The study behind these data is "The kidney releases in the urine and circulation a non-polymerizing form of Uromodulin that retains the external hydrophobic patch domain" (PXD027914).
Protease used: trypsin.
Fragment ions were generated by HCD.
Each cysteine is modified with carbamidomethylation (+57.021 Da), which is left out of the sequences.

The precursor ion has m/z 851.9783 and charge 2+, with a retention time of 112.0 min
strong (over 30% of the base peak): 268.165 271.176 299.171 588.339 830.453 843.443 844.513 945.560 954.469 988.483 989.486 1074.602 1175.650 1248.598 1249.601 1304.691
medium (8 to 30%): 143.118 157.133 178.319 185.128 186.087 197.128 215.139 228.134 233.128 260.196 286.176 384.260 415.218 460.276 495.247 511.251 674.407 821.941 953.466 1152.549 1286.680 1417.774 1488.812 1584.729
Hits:
1) LTALETETGLTIAEIK - 0.99
Elemental formula: C75H131N17O27
Share of listed intensity explained: 43%
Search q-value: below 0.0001
Measured neutral mass: 1701.942 Da
What each peak is:
1175.650	y11
1304.691	y12
268.165	b3-H2O
945.560	y9
1074.602	y10
844.513	y8
197.128	b2-H2O
157.133	internal-AL-CO
286.176	b3
460.276	y4
1417.774	y13
415.218	internal-TALE
1286.680	y12-H2O
674.407	y6
260.196	y2
185.128	internal-AL
215.139	b2
1488.812	y14
Further peaks fit a co-eluting peptide: GAGIINLGSIAGNYPYPGSHVYGGSK (3+, m/z 850.43): b3 186.087, b4 299.171, y5 511.251, y10 988.483, y12 1248.598